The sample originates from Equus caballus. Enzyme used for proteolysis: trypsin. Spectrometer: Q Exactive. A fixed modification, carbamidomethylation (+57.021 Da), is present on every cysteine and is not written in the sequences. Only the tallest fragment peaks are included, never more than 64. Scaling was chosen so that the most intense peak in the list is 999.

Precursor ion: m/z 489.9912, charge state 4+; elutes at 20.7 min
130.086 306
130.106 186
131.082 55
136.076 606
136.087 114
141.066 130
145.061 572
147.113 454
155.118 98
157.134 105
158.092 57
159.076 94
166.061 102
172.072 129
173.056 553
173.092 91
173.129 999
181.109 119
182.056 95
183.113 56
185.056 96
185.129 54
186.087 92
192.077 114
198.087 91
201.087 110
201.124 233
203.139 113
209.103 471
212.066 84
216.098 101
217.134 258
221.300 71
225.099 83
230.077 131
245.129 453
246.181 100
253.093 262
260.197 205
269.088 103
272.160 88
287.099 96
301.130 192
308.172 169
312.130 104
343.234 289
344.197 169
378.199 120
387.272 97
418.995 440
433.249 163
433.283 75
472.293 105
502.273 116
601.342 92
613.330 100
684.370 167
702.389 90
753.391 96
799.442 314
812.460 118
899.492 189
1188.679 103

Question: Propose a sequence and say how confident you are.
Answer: DGGGASLAEYHSKASEHLK
Est. probability: 0.99

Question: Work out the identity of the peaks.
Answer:
147.113	y1+
260.197	y2+
613.330	y5+
684.370	y6+
812.460	y7+
899.492	y8+
173.056	b2+
230.077	b3+
287.099	b4+
130.086	y1-NH3+
212.066	b3-H2O+
269.088	b4-H2O+
145.061	a2+
172.072	GGG internal
186.087	GGA internal
198.087	GAS-H2O internal
216.098	GAS internal
272.160	ASL internal
136.076	Imm-Y
Looks chimeric with: AHVSFKPTVAQQR (3+, m/z 490.27): b2+ 209.103, b3+ 308.172, y4+ 502.273, y5+ 601.342, y6+ 702.389, y7+ 799.442